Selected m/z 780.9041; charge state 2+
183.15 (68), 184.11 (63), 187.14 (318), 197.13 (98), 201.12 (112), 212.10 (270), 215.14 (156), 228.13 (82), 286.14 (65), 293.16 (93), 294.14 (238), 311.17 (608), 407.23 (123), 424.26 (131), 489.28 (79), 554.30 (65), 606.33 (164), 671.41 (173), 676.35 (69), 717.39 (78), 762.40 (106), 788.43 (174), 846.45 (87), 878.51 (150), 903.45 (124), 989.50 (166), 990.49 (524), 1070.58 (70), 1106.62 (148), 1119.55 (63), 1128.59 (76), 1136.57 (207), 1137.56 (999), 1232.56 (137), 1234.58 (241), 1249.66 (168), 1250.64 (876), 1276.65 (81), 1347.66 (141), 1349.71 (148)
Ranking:
  NPVLFSN[+0.9840]AVENLSR	secure, 99%
Modified residues: deamidation on N7; Calculated mass: 1559.7944 Da; Precursor mass error: -0.5 ppm; Matched intensity: 65%; Bond coverage: 8 of 13; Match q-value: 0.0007; From protein: Urea amidolyase (DUR1,2, P32528); Species: Saccharomyces cerevisiae; Order taken from the database: N1-P2, V9-E10, N11-R14
Annotation:
489.28 y4
717.39 y6
788.43 y7
903.45 y8
990.49 y9
1137.56 y10
1250.64 y11
1349.71 y12
212.10 b2
311.17 b3
424.26 b4
1119.55 y10-H2O
293.16 b3-H2O
294.14 b3-NH3
407.23 b4-NH3
554.30 b5-NH3
184.11 a2
197.13 internal PV
201.12 internal LS
228.13 internal NL
286.14 internal N[+0.9840]AV

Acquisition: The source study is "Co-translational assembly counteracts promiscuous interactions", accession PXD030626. Organism: Saccharomyces cerevisiae. Experimental condition: material: affinity pull-down eluate. Protease: trypsin. The measurements were made on Orbitrap Fusion Lumos. Processing: isotope clusters collapsed and converted to charge 1; other peaks left as measured.